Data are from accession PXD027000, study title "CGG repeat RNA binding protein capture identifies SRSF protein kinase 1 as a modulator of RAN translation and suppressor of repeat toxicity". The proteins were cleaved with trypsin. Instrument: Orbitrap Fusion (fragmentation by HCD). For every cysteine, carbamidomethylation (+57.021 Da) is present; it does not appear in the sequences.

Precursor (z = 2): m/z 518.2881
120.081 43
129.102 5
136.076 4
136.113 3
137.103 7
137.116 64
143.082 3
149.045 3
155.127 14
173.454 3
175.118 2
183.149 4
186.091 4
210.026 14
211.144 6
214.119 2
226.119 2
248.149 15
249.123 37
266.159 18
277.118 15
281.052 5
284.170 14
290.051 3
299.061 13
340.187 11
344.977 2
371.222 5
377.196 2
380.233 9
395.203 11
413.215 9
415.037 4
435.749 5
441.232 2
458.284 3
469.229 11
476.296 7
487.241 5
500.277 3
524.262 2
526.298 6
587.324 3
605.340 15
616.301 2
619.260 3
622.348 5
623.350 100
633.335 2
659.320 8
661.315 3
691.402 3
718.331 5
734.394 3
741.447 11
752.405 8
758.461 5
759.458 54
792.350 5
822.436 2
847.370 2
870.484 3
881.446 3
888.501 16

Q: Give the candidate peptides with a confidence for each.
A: FEK(+8.01)PLEEK(+8.01), probability 99%

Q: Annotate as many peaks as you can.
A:
120.081 → immonium F
137.116 → y1-H2O
155.127 → y1
183.149 → PL-CO internal
211.144 → PL internal
249.123 → a2
266.159 → y2-H2O
277.118 → b2
284.170 → y2
340.187 → PLE internal
380.233 → y6++
395.203 → y3-H2O
413.215 → y3
435.749 → y7-H2O++
441.232 → b7++
469.229 → PLEE internal
476.296 → EK(+8.01)PL internal
526.298 → y4
605.340 → y5-H2O
623.350 → y5
734.394 → b6-H2O
741.447 → y6-H2O
752.405 → b6
759.458 → y6
870.484 → y7-H2O
881.446 → b7
888.501 → y7

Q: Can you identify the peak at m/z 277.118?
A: m/z 277.118 is assigned as b2, that is, the first 2 residues (FE), charge 1+.

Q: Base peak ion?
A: m/z 623.350 is assigned as y5, that is, the last 5 residues (PLEEK), charge 1+.

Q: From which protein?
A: SERPINE1 mRNA-binding protein 1 (SERBP1, Q8NC51), residues 138 to 145.